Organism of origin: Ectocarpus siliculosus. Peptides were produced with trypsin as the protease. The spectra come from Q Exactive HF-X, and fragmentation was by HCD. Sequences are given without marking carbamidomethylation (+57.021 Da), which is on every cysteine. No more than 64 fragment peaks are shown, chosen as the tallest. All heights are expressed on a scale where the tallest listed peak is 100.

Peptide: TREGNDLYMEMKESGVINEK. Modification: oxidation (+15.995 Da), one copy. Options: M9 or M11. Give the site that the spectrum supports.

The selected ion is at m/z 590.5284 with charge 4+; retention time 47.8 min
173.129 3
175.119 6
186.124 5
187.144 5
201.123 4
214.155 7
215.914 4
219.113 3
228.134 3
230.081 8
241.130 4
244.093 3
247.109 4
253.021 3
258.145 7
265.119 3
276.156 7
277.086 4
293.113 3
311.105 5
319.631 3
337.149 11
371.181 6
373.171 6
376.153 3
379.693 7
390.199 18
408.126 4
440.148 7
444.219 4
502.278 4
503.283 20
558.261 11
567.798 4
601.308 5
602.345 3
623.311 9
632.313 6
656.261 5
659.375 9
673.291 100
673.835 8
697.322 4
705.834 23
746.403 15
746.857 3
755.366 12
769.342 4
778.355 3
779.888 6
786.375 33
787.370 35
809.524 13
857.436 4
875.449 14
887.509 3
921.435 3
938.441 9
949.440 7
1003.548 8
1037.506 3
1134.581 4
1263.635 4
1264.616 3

M9, not M11, is consistent with y10²⁺ at 567.798, y11²⁺ at 632.313 and y10 at 1134.581. Result: site M9, TREGNDLYM(ox)EMKESGVINEK.

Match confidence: 0.99
Fragment matches: [(276.156, "y2"), (390.199, "y3"), (503.283, "y4"), (602.345, "y5"), (659.375, "y6"), (746.403, "y7"), (875.449, "y8"), (1003.548, "y9"), (502.278, "y9²⁺"), (1134.581, "y10"), (567.798, "y10²⁺"), (1263.635, "y11"), (632.313, "y11²⁺"), (705.834, "y12²⁺"), (787.370, "y13²⁺"), (444.219, "b4"), (558.261, "b5"), (673.291, "b6"), (337.149, "b6²⁺"), (786.375, "b7"), (949.440, "b8"), (258.145, "y2-H2O"), (373.171, "y3-NH3"), (857.436, "y8-H2O"), (623.311, "y11-H2O²⁺"), (673.835, "y12-CH4SO²⁺"), (697.322, "y12-NH3²⁺"), (755.366, "y13-CH4SO²⁺"), (778.355, "y13-H2O²⁺"), (241.130, "b2-NH3"), (656.261, "b6-NH3"), (769.342, "b7-NH3"), (228.134, "internal IN"), (244.093, "internal NE"), (277.086, "internal M(ox)E"), (311.105, "internal YM(ox)"), (408.126, "internal M(ox)EM"), (440.148, "internal YM(ox)E")]